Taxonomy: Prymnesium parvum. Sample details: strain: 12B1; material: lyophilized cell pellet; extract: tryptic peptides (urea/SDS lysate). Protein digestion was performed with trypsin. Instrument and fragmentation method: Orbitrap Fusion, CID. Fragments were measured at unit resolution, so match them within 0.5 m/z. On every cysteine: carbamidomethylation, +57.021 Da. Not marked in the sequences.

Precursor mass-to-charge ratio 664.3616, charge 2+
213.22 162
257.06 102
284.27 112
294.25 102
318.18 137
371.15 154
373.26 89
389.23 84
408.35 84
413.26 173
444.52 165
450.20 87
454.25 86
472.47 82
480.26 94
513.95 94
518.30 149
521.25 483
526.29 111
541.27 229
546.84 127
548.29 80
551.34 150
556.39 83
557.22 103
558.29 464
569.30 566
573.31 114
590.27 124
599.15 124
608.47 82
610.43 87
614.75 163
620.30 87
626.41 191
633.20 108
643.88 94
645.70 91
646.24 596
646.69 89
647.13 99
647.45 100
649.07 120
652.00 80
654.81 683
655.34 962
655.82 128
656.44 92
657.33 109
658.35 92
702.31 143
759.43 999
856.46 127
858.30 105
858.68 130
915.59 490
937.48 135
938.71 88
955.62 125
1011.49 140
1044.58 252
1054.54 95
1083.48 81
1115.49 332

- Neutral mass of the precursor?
  1326.709 Da, where the mass equals 2 times (m/z − 1.00728).

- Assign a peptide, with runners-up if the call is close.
  1. LVAEGVGEEAVVR (confidence 99%)

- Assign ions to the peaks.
  213.22 = b2, 284.27 = b3, 373.26 = y3, 413.26 = b4, 444.52 = y4, 551.34 = b6-H2O, 556.39 = y5-NH3, 558.29 = y11^2+, 569.30 = b6, 573.31 = y5, 626.41 = b7, 655.34 = precursor-H2O^2+, 702.31 = y6, 759.43 = y7, 858.68 = y8, 915.59 = y9, 937.48 = b10-H2O, 955.62 = b10, 1044.58 = y10, 1054.54 = b11, 1115.49 = y11